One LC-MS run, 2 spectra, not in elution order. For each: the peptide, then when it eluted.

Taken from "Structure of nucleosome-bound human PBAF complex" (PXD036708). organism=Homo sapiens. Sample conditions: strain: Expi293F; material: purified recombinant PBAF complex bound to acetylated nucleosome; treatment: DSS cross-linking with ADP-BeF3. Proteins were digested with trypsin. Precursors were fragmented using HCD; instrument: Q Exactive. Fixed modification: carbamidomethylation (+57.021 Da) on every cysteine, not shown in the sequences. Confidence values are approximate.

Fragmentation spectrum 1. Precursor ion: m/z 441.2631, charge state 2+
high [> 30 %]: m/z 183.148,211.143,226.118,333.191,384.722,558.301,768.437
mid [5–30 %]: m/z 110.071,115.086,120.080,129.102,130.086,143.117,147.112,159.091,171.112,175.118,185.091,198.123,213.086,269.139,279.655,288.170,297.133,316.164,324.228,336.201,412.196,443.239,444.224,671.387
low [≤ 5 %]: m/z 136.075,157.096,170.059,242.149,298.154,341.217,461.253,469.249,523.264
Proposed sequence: IPLPQWK, 99%
Ion assignments: y1-H2O (129.10) | y1-NH3 (130.09) | y1 (147.11) | W immonium (159.09) | a2 (183.15) | PQ-CO internal (198.12) | b2 (211.14) | PQ internal (226.12) | y4++ (279.66) | y2-NH3 (316.16) | b3 (324.23) | y2 (333.19) | y6++ (384.72) | PQW internal (412.20) | y3-H2O (443.24) | y3-NH3 (444.22) | y3 (461.25) | y4 (558.30) | y5 (671.39) | y6 (768.44)
Eluted at 63.7 min

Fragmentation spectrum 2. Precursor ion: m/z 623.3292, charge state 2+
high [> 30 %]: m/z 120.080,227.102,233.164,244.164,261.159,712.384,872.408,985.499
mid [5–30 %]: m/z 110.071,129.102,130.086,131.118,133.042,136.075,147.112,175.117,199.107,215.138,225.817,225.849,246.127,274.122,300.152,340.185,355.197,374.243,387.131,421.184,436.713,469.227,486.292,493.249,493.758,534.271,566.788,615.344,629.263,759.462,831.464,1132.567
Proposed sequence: IFLCPEIEPK, 99%
Ion assignments: F immonium (120.08) | y1-H2O (129.10) | y1-NH3 (130.09) | C(cam) immonium (133.04) | y1 (147.11) | PE-CO internal (199.11) | PE internal (227.10) | a2 (233.16) | y2 (244.16) | LC-CO internal (246.13) | b2 (261.16) | LC internal (274.12) | PEI internal (340.19) | y3-H2O (355.20) | b3 (374.24) | CPE internal (387.13) | y7++ (436.71) | PEIE internal (469.23) | y4 (486.29) | y8++ (493.25) | b4 (534.27) | y9++ (566.79) | y6 (712.38) | y7 (872.41) | y8 (985.50) | y9 (1132.57)
Eluted at 67.1 min